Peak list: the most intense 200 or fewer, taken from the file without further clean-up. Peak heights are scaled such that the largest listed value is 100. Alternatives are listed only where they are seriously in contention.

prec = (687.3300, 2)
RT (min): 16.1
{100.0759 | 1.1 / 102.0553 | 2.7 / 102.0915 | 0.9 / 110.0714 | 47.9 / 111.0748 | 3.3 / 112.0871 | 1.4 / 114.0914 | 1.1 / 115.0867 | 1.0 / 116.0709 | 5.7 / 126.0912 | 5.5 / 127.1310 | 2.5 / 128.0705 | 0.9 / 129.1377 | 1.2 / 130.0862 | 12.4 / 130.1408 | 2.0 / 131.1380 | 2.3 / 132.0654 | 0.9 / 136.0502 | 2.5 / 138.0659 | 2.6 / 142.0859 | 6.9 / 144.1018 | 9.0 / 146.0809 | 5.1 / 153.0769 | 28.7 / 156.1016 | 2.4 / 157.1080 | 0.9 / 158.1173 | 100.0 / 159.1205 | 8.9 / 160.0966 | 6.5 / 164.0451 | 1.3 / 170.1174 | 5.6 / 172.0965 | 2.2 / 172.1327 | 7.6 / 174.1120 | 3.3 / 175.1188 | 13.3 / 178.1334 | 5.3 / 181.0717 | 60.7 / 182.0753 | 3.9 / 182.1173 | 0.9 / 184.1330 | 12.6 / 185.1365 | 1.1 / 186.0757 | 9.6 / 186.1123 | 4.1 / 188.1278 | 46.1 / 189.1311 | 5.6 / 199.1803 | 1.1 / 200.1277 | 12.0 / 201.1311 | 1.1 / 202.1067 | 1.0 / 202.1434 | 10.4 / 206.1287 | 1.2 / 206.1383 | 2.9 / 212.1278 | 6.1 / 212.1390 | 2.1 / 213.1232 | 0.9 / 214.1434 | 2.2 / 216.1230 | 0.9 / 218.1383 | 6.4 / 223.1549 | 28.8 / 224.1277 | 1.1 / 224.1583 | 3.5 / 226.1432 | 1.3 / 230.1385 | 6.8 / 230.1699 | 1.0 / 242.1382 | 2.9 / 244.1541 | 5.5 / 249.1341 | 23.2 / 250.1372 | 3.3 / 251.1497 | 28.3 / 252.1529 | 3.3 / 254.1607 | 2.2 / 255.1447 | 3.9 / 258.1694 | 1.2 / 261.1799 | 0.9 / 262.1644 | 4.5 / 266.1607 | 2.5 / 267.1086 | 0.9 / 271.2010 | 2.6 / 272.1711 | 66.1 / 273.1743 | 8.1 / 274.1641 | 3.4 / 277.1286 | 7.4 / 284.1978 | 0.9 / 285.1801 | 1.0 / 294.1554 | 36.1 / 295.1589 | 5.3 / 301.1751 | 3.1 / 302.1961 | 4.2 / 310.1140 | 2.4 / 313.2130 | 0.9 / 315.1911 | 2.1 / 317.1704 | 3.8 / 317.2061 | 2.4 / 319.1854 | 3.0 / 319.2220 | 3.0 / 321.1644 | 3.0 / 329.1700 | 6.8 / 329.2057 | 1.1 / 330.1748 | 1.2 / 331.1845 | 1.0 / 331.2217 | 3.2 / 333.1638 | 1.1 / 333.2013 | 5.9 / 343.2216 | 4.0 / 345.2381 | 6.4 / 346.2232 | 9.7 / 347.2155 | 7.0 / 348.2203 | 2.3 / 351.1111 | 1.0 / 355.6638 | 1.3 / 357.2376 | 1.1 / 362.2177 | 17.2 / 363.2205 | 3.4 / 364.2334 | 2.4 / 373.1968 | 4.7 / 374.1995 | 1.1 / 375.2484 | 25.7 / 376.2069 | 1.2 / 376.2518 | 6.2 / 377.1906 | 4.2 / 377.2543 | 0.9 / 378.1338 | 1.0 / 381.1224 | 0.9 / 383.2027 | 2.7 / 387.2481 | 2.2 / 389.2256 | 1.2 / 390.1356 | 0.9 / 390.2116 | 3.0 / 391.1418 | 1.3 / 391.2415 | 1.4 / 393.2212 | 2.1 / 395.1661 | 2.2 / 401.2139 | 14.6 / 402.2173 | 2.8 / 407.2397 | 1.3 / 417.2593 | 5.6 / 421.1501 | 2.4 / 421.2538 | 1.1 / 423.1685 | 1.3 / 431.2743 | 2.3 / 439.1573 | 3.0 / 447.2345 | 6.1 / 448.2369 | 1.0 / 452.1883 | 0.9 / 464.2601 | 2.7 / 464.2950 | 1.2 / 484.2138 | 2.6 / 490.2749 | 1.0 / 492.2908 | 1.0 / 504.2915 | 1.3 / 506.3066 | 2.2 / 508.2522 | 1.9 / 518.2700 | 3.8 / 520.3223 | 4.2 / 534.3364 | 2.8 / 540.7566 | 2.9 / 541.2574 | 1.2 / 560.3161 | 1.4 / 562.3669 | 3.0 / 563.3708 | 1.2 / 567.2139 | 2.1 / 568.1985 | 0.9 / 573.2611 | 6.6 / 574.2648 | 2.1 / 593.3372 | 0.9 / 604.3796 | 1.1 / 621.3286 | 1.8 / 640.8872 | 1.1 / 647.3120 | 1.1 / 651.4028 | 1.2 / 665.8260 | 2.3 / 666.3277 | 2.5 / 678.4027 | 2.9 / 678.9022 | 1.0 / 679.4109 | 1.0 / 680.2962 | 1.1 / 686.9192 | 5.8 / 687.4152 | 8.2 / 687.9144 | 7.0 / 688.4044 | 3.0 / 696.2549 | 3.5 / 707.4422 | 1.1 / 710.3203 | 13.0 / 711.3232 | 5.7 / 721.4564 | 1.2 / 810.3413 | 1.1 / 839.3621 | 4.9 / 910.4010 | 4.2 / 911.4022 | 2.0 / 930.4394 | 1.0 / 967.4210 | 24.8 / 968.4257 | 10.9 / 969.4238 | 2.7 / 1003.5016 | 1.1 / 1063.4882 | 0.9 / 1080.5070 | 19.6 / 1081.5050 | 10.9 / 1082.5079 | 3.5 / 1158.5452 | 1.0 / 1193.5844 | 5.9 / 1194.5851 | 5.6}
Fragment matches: y1 at 175.1188; y2 at 272.1711; y3 at 401.2139; y5 at 573.2611; y6 at 710.3203; y6²⁺ at 355.6638; y7 at 839.3621; y8 at 910.4010; y9 at 967.4210; y9²⁺ at 484.2138; y10 at 1080.5070; y10²⁺ at 540.7566; y11 at 1193.5844; b1 at 181.0717; b2 at 294.1554; b3 at 407.2397; b4 at 464.2601; y1-H2O at 157.1080; y2-H2O at 254.1607; y2-NH3 at 255.1447; y3-H2O at 383.2027; y10-NH3 at 1063.4882; b3-H2O at 389.2256; a1 at 153.0769; a2 at 266.1607; int LLG at 284.1978; int HGD at 310.1140; int GAEH at 395.1661; int EHGD at 439.1573; imm(E) at 102.0553; imm(H) at 110.0714; imm(R-NH3) at 112.0871; imm(H) 13C at 111.0748; b1 13C at 182.0753; y2 13C at 273.1743; b2 13C at 295.1589; y3 13C at 402.2173; y10²⁺ 13C at 541.2574; y5 13C at 574.2648; y6 13C at 711.3232; y8 13C at 911.4022; y9 13C at 968.4257; y9 13C2 at 969.4238; y10 13C at 1081.5050; y10 13C2 at 1082.5079; y11 13C at 1194.5851
Possible peptides: {"[Carbamyl]-HLLGAEHGDEPR": "very strong, 99%"}
Explained intensity: 38% | Protein: WD repeat-containing protein 18 (WDR18, Q9BV38) | Species: Homo sapiens | Measured neutral mass: 1372.645 Da | Residues the ladder does not order: G8-D9

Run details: The biological source of the sample is Homo sapiens. Sample conditions: strain: U1810; material: lung cancer cell line cells; time: 32 h after transfection; method: TMT-10plex, HiRIEF, Q Exactive. Protein digestion was performed with trypsin. Fragmented by HCD.